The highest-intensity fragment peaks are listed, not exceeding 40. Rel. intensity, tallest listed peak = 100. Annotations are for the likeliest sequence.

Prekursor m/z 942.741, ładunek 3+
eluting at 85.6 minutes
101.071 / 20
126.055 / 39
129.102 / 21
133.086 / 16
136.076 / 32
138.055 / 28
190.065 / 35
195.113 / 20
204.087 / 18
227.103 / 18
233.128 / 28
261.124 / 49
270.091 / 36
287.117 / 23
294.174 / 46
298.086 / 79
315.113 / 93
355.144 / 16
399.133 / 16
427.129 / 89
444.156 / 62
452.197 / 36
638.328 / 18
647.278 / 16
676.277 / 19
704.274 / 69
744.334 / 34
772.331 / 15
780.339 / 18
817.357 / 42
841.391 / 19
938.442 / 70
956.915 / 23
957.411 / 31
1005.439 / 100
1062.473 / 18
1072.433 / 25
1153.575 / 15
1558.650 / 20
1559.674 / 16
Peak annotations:
1005.439 y17^2
315.113 b2
938.442 y8
704.274 b5
444.156 b3
261.124 internal-PY
817.357 b6
452.197 internal-PPPC[Carbamidomethyl]
190.065 a1
744.334 y6
136.076 imm. Y
957.411 y16^2 iso1
233.128 internal-PY-CO
956.915 y16^2
287.117 a2
129.102 y1-H2O
195.113 internal-PP
101.071 imm. Q
841.391 y7
676.277 a5
227.103 internal-PE
647.278 y5
355.144 internal-PPC[Carbamidomethyl]
Proposed peptide: [Carbamidomethyl]-C[Carbamidomethyl]PEPYLPPPC[Carbamidomethyl]PPEHC[Carbamidomethyl]PPPPC[Carbamidomethyl]QDK
Estimated confidence: 35%

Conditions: Sample: Homo sapiens. Sample conditions: material: skin stratum corneum (tape strip); clinical group: actinic keratosis lesion. Cleaved with trypsin. Instrument and fragmentation method: Q Exactive, HCD.